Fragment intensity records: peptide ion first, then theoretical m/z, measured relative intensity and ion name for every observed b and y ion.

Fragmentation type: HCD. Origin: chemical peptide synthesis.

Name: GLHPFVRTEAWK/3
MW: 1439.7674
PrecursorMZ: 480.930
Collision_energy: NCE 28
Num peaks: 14
147.11 90 y1
171.11 10 b2
308.17 240 b3
333.19 10 y2
404.23 30 y3
518.78 30 y8^2
519.28 40 b9^2
552.29 10 b5
554.80 50 b10^2
567.31 999 y9^2
635.84 140 y10^2
647.84 20 b11^2
1036.56 30 y8
1108.59 30 b10

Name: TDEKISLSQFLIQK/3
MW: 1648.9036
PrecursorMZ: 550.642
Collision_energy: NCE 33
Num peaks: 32
147.11 250 y1
217.08 460 b2
251.17 30 y4^2
275.17 529 y2
324.71 50 y5^2
337.67 30 b6^2
346.12 120 b3
388.26 649 y3
388.74 20 y6^2
394.21 40 b7^2
432.25 20 y7^2
437.73 80 b8^2
474.22 90 b4
501.34 599 y4
501.76 40 b9^2
575.29 30 b10^2
587.30 190 b5
648.41 999 y5
652.90 50 y11^2
674.34 390 b6
717.42 50 y12^2
774.94 60 y13^2
776.47 240 y6
787.42 170 b7
863.50 300 y7
874.45 80 b8
976.58 40 y8
1002.51 100 b9
1063.61 130 y9
1149.58 40 b10
1176.70 60 y10
1262.66 20 b11

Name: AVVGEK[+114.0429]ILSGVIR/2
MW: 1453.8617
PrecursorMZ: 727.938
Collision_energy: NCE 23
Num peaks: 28
171.11 80 b2
175.12 130 y1
270.18 100 b3
288.20 130 y2
327.20 40 b4
387.27 30 y3
444.29 230 y4
456.25 70 b5
500.32 30 y8^2
531.32 350 y5
564.84 60 y9^2
584.34 20 b11^2
593.35 669 y10^2
642.89 999 y11^2
644.41 300 y6
692.42 40 y12^2
698.38 160 b6
757.49 260 y7
811.47 180 b7
924.55 270 b8
999.63 160 y8
1011.58 170 b9
1068.60 30 b10
1128.67 60 y9
1167.67 110 b11
1185.69 260 y10
1280.76 120 b12
1284.76 50 y11

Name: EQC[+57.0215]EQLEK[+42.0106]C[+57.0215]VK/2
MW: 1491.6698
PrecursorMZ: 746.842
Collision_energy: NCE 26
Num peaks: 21
147.11 250 y1
246.18 110 y2
258.11 290 b2
406.21 460 y3
418.14 330 b3
473.75 20 y7^2
547.18 50 b4
576.32 639 y4
618.29 440 y9^2
675.24 40 b5
682.32 40 y10^2
705.36 999 y5
788.32 60 b6
818.44 909 y6
917.37 40 b7
946.50 619 y7
1075.55 529 y8
1087.47 30 b8
1235.58 779 y9
1247.50 20 b9
1346.57 20 b10

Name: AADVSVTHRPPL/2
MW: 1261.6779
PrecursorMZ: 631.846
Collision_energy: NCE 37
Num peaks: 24
132.10 10 y1
143.08 230 b2
229.15 140 y2
258.11 849 b3
326.21 330 y3
357.18 60 b4
360.71 110 y6^2
410.25 30 y7^2
444.21 60 b5
453.76 130 y8^2
482.31 210 y4
503.30 60 y9^2
517.77 10 b10^2
543.28 20 b6
560.81 50 y10^2
566.30 10 b11^2
596.33 30 y11^2
619.37 320 y5
720.42 739 y6
819.48 330 y7
906.52 999 y8
937.48 90 b9
1005.58 130 y9
1120.61 130 y10

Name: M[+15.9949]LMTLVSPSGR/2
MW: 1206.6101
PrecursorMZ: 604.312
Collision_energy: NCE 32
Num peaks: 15
175.12 60 y1
232.14 20 y2
252.13 10 y5^2
261.13 579 b2
319.17 20 y3
392.17 420 b3
416.23 280 y4
493.21 100 b4
503.26 679 y5
602.33 769 y6
606.30 30 b5
715.41 460 y7
816.46 999 y8
947.50 799 y9
1060.58 80 y10

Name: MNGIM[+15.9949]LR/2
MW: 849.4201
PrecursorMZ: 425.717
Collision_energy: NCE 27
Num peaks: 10
175.12 100 y1
246.09 250 b2
288.20 120 y2
303.11 110 b3
303.18 20 y5^2
360.20 50 y6^2
435.24 509 y3
548.32 130 y4
605.34 999 y5
719.39 859 y6

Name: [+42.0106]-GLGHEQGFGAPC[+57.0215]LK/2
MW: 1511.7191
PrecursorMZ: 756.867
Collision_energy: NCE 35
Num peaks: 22
147.11 450 y1
213.12 110 b2
260.20 280 y2
270.14 90 b3
407.20 509 b4
420.23 170 y3
463.21 60 b9^2
517.28 999 y4
536.25 440 b5
588.32 80 y5
622.30 100 y11^2
645.34 150 y6
650.81 70 y12^2
664.30 240 b6
721.33 280 b7
792.41 80 y7
849.43 240 y8
868.39 130 b8
925.42 280 b9
977.49 90 y9
996.45 370 b10
1106.53 120 y10